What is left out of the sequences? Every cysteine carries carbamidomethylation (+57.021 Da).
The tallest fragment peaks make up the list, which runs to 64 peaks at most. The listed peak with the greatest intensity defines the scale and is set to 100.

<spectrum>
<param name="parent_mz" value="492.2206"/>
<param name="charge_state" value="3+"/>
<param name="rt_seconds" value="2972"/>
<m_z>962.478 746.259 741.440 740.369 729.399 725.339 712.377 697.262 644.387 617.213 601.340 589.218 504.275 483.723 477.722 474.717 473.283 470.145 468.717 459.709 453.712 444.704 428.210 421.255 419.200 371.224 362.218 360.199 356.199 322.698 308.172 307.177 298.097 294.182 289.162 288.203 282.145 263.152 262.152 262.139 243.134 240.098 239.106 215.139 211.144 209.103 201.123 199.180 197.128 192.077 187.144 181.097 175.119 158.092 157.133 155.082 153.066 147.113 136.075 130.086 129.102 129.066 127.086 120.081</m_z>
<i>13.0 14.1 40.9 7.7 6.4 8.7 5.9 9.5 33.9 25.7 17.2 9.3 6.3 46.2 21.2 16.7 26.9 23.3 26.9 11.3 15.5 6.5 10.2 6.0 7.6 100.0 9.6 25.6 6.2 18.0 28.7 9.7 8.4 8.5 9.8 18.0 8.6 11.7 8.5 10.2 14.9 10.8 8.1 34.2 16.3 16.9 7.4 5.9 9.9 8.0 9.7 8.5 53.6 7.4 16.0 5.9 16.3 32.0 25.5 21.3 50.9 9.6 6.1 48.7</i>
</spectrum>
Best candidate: HCGDFEQQLANR
Posterior probability: 0.99
Runners-up: nothing close
Mods: only the fixed ones
Precursor mass error: -1.3 ppm
Matched intensity: 25%
Taxon: Homo sapiens
Stretches of unproven order: H1-C2, G3-D4
Peak annotations:
y1	175.12
y2	289.16
y3	360.20
y4	473.28
y5	601.34
y6	729.40
b2	298.10
b4	470.15
b5	617.21
b6	746.26
y1-NH3	158.09
y6-NH3	712.38
a5	589.22
immonium F	120.08

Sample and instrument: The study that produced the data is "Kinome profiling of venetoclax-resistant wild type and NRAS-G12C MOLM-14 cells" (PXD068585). Species sampled: Homo sapiens. Experimental condition: strain: MOLM-14; material: cells; genotype: NRAS G12C; extract: multiplexed kinase inhibitor bead enrichment. Enzyme: trypsin. Tandem mass spectra were obtained on Q Exactive HF by means of HCD fragmentation.